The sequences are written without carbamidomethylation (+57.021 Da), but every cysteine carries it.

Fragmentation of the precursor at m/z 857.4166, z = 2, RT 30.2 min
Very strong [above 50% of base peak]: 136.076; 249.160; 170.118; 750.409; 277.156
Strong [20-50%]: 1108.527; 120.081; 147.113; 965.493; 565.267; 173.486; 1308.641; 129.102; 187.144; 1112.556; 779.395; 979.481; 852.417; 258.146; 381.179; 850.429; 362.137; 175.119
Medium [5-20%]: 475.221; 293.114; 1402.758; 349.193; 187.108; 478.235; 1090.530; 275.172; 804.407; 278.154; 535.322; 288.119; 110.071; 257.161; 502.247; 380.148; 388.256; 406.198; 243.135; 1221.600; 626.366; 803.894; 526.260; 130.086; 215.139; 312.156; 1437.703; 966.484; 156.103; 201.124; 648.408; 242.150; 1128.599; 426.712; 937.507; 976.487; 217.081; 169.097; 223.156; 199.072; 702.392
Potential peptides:
1. IYESIEEAK[hydroxyisobutyryl]SEAMK, probable, 90%
Formula: C74H120N16O28S; Theoretical neutral mass: 1712.8179 Da; Mass error: +0.5 ppm; Intensity explained: 53%; Protein: Rho-associated protein kinase 2 (Rock2, P70336); Location: 721-734; Neutral mass: 1712.819 Da
Peak assignments: 147.113 = y1, 278.154 = y2, 349.193 = y3, 478.235 = y4, 565.267 = y5, 779.395 = y6, 850.429 = y7, 979.481 = y8, 1108.527 = y9, 1221.600 = y10, 1308.641 = y11, 1437.703 = y12, 277.156 = b2, 406.198 = b3, 129.102 = y1-H2O, 130.086 = y1-NH3, 1090.530 = y9-H2O, 475.221 = b4-H2O, 249.160 = a2, 199.072 = internal ES-H2O, 201.124 = internal SI, 215.139 = internal IE-CO, 217.081 = internal ES, 243.135 = internal IE, 288.119 = internal SEA, 293.114 = internal YE, 362.137 = internal YES-H2O, 380.148 = internal YES, 136.076 = imm. Y

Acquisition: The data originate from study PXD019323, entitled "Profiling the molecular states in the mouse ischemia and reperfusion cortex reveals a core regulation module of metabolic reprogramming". Organism of origin: Mus musculus. The study examines how lactate accumulating during the ischemia stage of ischemic stroke affects brain injury through protein lysine lactylation. Label-free proteome and lactylproteome profiling compared mouse ischemic cortex from sham mice, mice after 6 h ischemia, and mice after 1.5 h ischemia plus 24 h reperfusion, with three replicates per group. The proteins were cleaved with trypsin. Instrument: Q Exactive Plus; fragmentation: HCD.